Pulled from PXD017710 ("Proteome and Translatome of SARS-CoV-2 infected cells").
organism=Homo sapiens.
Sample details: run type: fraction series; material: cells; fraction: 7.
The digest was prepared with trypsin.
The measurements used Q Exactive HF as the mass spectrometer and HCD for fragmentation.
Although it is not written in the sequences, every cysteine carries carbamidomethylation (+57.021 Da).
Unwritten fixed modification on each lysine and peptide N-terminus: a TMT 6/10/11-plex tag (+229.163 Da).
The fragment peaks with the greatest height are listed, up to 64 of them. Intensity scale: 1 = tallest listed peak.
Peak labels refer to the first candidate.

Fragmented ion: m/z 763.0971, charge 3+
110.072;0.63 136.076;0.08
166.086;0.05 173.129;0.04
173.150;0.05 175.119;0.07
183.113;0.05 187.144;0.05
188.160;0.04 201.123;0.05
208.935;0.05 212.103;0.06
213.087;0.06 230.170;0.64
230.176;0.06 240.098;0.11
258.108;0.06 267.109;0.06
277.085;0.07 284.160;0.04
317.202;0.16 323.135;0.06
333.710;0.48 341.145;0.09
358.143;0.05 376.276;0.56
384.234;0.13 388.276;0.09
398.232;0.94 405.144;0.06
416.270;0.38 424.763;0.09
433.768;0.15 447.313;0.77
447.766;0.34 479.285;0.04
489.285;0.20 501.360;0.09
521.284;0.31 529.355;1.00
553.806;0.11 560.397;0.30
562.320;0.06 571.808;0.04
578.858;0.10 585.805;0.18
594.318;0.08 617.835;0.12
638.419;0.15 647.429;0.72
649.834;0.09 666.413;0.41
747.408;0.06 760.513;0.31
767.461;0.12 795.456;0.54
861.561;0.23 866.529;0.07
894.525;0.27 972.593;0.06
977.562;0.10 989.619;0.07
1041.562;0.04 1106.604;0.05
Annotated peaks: b3 at 529.36, b5++ at 398.23, y2 at 447.31, y4 at 647.43, whole tag at 230.17, H immonium at 110.07, y1 at 376.28, b5 at 795.46, b4++ at 333.71, b4 at 666.41, b2 at 416.27, b6++ at 447.77, y5 at 760.51, b7++ at 521.28, y3 at 560.40, b6 at 894.53, y6 at 861.56, b8++ at 585.81, b1 at 317.20, a4 at 638.42, a5 at 767.46, int EQ-H2O at 240.10, b7-CH4SO at 977.56, a2 at 388.28, a3 at 501.36, b9++ at 649.83, y7 at 989.62, int M[Oxidation]E at 277.09, a6 at 866.53, y7-NH3 at 972.59, int M[Oxidation]EQ at 405.14, int HE at 267.11, int EQ at 258.11, b8-CH4SO at 1106.60, int LS-H2O at 183.11, int LS at 201.12, b7 at 1041.56, int LS-CO at 173.13
Possible sequences: {"SVLHEVM[Oxidation]EQQTLSIAK": "99%"}
PTMs: oxidation on M7; Monoisotopic mass: 2286.2659 Da; Intensity explained: 84%; Bonds covered: 15 of 15; Protein's organism: Homo sapiens; Neutral mass: 2286.269 Da